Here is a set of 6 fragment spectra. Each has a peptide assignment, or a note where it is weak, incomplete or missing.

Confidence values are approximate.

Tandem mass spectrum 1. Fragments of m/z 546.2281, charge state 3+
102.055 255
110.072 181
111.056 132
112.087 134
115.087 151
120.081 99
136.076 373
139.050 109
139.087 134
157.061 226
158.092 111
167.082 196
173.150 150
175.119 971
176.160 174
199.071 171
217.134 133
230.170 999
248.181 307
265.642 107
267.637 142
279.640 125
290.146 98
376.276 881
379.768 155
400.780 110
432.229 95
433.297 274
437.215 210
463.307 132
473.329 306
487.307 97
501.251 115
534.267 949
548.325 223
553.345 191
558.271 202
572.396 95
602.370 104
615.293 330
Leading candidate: (+229.16)-SDS(+79.97)GGSSSEPFDR - very likely, 85% / (+229.16)-S(+79.97)DSGGSSSEPFDR - long shot, 5%
The peaks do not settle the modification site.
Chemical formula: C60[13C]4H99N17[15N]O30P | Theoretical neutral mass: 1635.6617 Da | Protein match: Protein PRRC2A (PRRC2A, P48634) | Neutral mass: 1635.662 Da | Residues the ladder does not order: S1-D2, S3-E9
Fragment matches for the leading candidate:
102.055 255 imm E
110.072 181 ?
111.056 132 ?
112.087 134 imm R-NH3
115.087 151 ?
120.081 99 imm F
136.076 373 ?
139.050 109 ?
139.087 134 ?
157.061 226 ?
158.092 111 y1-NH3
167.082 196 ?
173.150 150 ?
175.119 971 y1
176.160 174 ?
199.071 171 ?
217.134 133 ?
230.170 999 cleaved tag
248.181 307 ?
265.642 107 ?
267.637 142 y4^2
279.640 125 ?
290.146 98 y2
376.276 881 ?
379.768 155 ?
400.780 110 ?
432.229 95 b2
433.297 274 ?
437.215 210 y3
463.307 132 ?
473.329 306 ?
487.307 97 ?
501.251 115 b3-H3PO4
534.267 949 y4
548.325 223 ?
553.345 191 ?
558.271 202 b4-H3PO4
572.396 95 ?
602.370 104 ?
615.293 330 b5-H3PO4

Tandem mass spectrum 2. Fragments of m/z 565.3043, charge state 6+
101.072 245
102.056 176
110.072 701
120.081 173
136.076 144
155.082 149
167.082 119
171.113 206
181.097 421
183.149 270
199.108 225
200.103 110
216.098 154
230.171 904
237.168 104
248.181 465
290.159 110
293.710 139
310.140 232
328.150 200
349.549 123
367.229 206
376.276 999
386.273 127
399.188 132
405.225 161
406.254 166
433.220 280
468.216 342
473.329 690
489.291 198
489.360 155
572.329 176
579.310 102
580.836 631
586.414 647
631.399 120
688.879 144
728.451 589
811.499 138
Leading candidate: no reliable match
Neutral mass: 3385.782 Da

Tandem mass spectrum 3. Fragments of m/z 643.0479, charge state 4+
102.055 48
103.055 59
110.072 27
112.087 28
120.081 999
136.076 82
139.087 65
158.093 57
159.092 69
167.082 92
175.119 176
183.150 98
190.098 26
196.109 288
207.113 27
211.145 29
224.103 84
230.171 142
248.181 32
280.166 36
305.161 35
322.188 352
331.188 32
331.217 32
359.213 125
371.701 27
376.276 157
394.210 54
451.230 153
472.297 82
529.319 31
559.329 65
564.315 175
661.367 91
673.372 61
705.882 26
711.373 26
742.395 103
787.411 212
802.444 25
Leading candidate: none found
Neutral mass: 2568.162 Da

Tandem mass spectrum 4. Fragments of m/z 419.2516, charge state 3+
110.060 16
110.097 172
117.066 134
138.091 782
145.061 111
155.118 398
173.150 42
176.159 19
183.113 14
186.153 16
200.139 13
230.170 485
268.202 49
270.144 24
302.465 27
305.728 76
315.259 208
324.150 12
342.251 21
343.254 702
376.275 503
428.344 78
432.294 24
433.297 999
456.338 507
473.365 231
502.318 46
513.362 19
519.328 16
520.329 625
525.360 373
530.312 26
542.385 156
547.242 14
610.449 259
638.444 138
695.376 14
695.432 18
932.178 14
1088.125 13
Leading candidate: (+229.16)-LLS(+79.97)ISGK(+229.16) - toss-up, 55% / (+229.16)-LLS(+79.97)LSGK(+229.16) - long shot, 30% / (+229.16)-ILS(+79.97)LSGK(+229.16) - long shot, 10% / (+229.16)-LIS(+79.97)ISGK(+229.16) - long shot, 10%
Mass alone cannot separate the I and L versions.
Neutral mass: 1254.733 Da
Fragment matches for the leading candidate:
110.060 16 ?
110.097 172 ?
117.066 134 internal-SG-CO
138.091 782 ?
145.061 111 internal-SG
155.118 398 ?
173.150 42 ?
176.159 19 ?
183.113 14 ?
186.153 16 ?
200.139 13 ?
230.170 485 cleaved tag
268.202 49 ?
270.144 24 ?
302.465 27 ?
305.728 76 ?
315.259 208 a1
324.150 12 ?
342.251 21 ?
343.254 702 b1
376.275 503 y1
428.344 78 a2
432.294 24 ?
433.297 999 y2
456.338 507 b2
473.365 231 ?
502.318 46 y3-H2O
513.362 19 ?
519.328 16 ?
520.329 625 y3
525.360 373 b3-H3PO4
530.312 26 ?
542.385 156 ?
547.242 14 ?
610.449 259 ?
638.444 138 b4-H3PO4
695.376 14 ?
695.432 18 ?
932.178 14 ?
1088.125 13 ?

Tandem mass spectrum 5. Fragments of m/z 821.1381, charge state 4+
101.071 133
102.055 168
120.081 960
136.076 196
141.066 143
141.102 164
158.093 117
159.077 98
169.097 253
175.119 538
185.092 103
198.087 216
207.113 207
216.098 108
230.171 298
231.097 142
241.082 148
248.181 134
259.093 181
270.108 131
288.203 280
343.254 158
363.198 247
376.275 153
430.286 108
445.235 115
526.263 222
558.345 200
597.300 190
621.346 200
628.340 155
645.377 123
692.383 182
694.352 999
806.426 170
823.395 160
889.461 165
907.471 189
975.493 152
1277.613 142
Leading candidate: no reliable match
Neutral mass: 3280.523 Da

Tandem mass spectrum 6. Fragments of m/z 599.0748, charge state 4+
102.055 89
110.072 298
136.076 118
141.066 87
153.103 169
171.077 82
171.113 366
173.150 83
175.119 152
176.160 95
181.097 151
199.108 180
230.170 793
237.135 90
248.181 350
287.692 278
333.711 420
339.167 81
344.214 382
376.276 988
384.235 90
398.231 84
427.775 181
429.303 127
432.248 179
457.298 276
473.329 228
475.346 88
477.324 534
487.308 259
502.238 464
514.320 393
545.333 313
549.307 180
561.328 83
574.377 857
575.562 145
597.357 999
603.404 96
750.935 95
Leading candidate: unidentified
Neutral mass: 2392.270 Da

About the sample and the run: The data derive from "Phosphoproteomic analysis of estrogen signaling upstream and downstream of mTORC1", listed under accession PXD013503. This sample is of Homo sapiens origin. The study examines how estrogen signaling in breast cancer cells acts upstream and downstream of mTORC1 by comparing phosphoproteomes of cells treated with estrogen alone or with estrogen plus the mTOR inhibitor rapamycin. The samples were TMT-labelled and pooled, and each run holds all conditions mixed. The spectra were recorded on Q Exactive.